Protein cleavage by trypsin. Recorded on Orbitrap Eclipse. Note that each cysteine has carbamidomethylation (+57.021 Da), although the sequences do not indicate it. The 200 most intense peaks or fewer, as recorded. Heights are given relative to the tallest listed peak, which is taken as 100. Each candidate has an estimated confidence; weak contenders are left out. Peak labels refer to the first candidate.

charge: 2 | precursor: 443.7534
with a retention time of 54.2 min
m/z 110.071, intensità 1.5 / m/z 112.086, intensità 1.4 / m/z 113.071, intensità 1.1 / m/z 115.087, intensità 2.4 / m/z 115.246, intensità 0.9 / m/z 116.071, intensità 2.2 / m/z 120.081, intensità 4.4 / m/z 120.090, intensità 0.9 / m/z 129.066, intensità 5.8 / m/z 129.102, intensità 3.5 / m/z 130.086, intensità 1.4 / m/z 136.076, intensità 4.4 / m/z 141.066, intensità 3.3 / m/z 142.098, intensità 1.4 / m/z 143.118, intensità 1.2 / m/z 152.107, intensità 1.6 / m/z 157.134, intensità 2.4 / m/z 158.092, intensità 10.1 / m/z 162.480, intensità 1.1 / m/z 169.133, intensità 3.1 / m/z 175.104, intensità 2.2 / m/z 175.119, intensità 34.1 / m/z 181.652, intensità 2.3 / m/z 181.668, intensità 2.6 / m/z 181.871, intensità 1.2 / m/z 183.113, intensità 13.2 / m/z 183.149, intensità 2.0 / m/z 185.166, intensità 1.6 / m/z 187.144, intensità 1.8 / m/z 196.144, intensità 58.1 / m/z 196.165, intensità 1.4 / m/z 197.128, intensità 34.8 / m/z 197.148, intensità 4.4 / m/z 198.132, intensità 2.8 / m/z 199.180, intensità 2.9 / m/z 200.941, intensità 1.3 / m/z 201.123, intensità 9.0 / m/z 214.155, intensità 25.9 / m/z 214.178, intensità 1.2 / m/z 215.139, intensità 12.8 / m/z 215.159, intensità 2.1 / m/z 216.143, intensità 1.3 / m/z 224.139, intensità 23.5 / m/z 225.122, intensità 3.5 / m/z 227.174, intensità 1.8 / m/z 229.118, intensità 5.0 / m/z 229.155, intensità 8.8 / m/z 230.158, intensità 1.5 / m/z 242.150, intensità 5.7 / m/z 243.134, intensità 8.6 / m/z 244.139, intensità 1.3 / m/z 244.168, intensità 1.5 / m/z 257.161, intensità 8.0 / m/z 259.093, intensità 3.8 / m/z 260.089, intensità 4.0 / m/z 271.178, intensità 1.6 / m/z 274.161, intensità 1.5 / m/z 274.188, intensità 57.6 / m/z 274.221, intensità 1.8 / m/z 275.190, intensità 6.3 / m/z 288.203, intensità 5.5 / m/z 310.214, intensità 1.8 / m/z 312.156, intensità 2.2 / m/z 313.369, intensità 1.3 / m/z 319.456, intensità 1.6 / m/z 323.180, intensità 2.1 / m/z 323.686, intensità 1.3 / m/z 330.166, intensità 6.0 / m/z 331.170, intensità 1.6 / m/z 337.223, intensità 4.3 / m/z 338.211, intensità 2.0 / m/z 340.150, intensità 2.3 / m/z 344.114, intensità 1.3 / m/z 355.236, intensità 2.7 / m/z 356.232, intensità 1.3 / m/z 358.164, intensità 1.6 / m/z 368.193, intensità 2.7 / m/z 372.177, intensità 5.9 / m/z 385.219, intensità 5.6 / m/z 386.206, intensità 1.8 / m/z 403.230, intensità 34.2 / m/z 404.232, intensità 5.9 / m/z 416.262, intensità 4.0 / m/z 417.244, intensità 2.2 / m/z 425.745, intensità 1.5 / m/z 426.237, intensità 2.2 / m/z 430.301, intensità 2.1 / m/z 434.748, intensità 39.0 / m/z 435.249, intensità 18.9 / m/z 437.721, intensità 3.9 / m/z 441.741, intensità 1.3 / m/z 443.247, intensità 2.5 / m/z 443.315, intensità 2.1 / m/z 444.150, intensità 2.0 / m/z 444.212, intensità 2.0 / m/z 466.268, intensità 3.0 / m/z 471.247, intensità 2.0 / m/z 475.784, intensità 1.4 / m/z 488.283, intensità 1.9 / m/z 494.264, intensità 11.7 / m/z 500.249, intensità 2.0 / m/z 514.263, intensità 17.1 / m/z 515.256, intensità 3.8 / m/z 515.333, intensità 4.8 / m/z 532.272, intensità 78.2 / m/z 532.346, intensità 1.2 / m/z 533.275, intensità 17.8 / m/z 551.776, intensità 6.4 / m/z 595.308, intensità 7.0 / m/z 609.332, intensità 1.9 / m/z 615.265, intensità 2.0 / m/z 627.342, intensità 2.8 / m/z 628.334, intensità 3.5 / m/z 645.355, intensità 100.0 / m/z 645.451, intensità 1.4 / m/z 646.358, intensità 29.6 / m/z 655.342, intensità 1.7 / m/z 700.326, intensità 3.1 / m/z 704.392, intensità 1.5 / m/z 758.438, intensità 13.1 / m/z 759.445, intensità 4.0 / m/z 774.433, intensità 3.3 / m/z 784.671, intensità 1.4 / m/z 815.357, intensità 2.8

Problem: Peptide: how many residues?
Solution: A total of 7 residues.

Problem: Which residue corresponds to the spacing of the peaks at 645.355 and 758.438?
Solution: A residue mass of 113.084, that of leucine or isoleucine (L/I), matches the observed gap of 113.083.

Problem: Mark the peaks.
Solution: 112.086 (imm. R-NH3); 158.092 (y1-NH3); 175.119 (y1); 199.180 (internal LL-CO); 201.123 (internal EV-CO); 214.155 (a2); 215.139 (internal LE-CO); 215.159 (a2 M+1); 216.143 (internal LE-CO M+1); 224.139 (b2-H2O); 225.122 (b2-NH3); 227.174 (internal LL); 229.118 (internal EV); 242.150 (b2); 243.134 (internal LE); 244.139 (internal LE M+1); 257.161 (y2-NH3); 259.093 (internal EE); 274.188 (y2); 275.190 (y2 M+1); 323.180 (y5 2+); 337.223 (b3-H2O); 338.211 (b3-NH3); 340.150 (internal EEV-H2O); 355.236 (b3); 358.164 (internal EEV); 372.177 (internal LEE); 385.219 (y3-H2O); 386.206 (y3-NH3); 403.230 (y3); 404.232 (y3 M+1); 434.748 (prec-H2O 2+); 435.249 (prec-H2O 2+ M+1); 466.268 (b4-H2O); 471.247 (internal LEEV); 514.263 (y4-H2O); 532.272 (y4); 533.275 (y4 M+1); 595.308 (b5-H2O); 627.342 (y5-H2O); 628.334 (y5-NH3); 645.355 (y5); 646.358 (y5 M+1); 758.438 (y6); 759.445 (y6 M+1)

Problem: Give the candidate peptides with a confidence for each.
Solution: QLLEEVR
Est. probability: 0.99